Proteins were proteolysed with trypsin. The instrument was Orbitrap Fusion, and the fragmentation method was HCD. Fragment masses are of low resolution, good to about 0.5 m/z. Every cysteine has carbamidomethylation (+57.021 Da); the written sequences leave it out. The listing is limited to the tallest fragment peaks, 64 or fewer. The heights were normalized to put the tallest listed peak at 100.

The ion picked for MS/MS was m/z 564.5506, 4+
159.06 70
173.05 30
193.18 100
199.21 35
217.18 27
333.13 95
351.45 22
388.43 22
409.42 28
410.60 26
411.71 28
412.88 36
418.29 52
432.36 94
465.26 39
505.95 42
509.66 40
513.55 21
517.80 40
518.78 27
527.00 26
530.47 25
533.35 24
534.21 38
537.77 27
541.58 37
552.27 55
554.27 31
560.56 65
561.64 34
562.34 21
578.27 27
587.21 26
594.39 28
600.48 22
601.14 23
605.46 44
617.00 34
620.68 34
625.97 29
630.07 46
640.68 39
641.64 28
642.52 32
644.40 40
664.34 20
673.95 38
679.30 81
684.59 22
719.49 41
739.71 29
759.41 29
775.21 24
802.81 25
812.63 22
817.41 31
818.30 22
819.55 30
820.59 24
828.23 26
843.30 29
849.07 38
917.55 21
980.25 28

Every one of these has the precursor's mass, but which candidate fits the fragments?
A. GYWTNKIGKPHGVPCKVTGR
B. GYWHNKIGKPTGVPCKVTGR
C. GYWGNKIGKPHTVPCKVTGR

Which one? C, GYWGNKIGKPHTVPCKVTGR.

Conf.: almost certain, 99%
Peak labels: 159.06: W immonium; 193.18: a2; 333.13: y3; 409.42: y7 2+; 418.29: y11 3+; 432.36: y4; 578.27: b5; 679.30: y18 3+; 817.41: y7; 819.55: b7